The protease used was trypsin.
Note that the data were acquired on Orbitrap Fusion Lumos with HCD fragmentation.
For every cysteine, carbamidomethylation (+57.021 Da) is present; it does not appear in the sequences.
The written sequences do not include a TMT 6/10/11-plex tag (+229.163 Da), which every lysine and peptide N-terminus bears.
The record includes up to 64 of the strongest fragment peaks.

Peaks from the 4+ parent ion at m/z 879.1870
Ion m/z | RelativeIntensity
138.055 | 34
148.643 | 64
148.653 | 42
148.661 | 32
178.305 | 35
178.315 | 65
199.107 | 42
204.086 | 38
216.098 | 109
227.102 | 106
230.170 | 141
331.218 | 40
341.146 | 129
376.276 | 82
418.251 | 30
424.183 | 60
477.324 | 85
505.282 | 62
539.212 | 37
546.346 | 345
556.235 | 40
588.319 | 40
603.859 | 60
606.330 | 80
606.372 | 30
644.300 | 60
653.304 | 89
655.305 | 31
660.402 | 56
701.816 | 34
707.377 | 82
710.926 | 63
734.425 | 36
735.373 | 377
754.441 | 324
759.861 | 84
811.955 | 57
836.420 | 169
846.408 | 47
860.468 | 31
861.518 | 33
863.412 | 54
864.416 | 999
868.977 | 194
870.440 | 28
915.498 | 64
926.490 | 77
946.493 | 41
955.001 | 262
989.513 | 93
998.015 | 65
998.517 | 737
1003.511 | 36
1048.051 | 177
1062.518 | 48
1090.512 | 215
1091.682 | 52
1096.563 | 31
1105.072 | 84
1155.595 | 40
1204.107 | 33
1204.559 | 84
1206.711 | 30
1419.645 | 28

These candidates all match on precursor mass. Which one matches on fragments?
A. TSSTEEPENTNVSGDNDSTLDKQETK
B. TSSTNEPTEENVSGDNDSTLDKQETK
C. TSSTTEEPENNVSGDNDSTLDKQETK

Best fit: A

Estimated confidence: 99%
Explained peaks: {"376.276": "y1", "477.324": "y2", "606.372": "y3", "734.425": "y4", "1091.682": "y5", "546.346": "y5++", "1206.711": "y6", "603.859": "y6++", "660.402": "y7++", "710.926": "y8++", "754.441": "y9++", "811.955": "y10++", "868.977": "y11++", "926.490": "y12++", "955.001": "y13++", "998.517": "y14++", "1048.051": "y15++", "1105.072": "y16++", "1155.595": "y17++", "331.218": "b1", "418.251": "b2", "505.282": "b3", "606.330": "b4", "735.373": "b5", "864.416": "b6", "1090.512": "b8", "1204.559": "b9", "1419.645": "b11", "860.468": "y11-NH3++", "946.493": "y13-NH3++", "989.513": "y14-H2O++", "1096.563": "y16-NH3++", "1204.107": "y18-NH3++", "588.319": "b4-H2O", "846.408": "b6-H2O", "707.377": "a5", "836.420": "a6", "1062.518": "a8", "199.107": "EP-CO internal", "216.098": "NT internal", "227.102": "EP internal", "341.146": "PEN internal", "556.235": "PENTN internal", "655.305": "PENTNV internal", "230.170": "tag ion"}